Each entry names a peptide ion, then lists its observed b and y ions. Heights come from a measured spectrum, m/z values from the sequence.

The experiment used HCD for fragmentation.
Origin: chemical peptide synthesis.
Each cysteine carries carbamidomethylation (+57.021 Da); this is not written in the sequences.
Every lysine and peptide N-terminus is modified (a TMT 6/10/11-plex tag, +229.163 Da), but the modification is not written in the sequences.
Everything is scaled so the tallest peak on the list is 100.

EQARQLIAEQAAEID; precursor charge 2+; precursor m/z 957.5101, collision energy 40
134.045 5% [y1]
247.129 11% [y2]
359.213 13% [b1]
487.271 8% [b2]
534.822 21% [b7++]
558.308 6% [b3]
570.340 18% [b8++]
634.862 65% [b9++]
698.891 100% [b10++]
714.410 6% [b4]
734.409 60% [b11++]
769.928 26% [b12++]
834.449 15% [b13++]
842.468 7% [b5]
955.552 7% [b6]
1068.636 4% [b7]
1139.673 6% [b8]
1268.716 21% [b9]
1396.775 5% [b10]

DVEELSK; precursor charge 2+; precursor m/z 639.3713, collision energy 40
345.197 7% [b1]
376.276 100% [y1]
444.266 82% [b2]
463.308 55% [y2]
573.308 30% [b3]
576.392 36% [y3]
702.351 62% [b4]
705.434 20% [y4]
815.435 22% [b5]
834.477 21% [y5]

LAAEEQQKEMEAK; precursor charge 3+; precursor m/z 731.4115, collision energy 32
343.254 55% [b1]
376.276 33% [y1]
414.291 37% [b2]
447.313 41% [y2]
485.328 20% [b3]
576.355 27% [y3]
597.352 20% [y6++]
614.371 27% [b4]
661.381 16% [y7++]
678.898 31% [b8++]
707.396 43% [y4]
743.414 80% [b5]
789.932 33% [y9++]
808.940 18% [b10++]
836.439 33% [y5]
854.453 22% [y10++]
871.472 10% [b6]
873.461 47% [b11++]
889.972 59% [y11++]
908.979 27% [b12++]
925.490 100% [y12++]
999.531 12% [b7]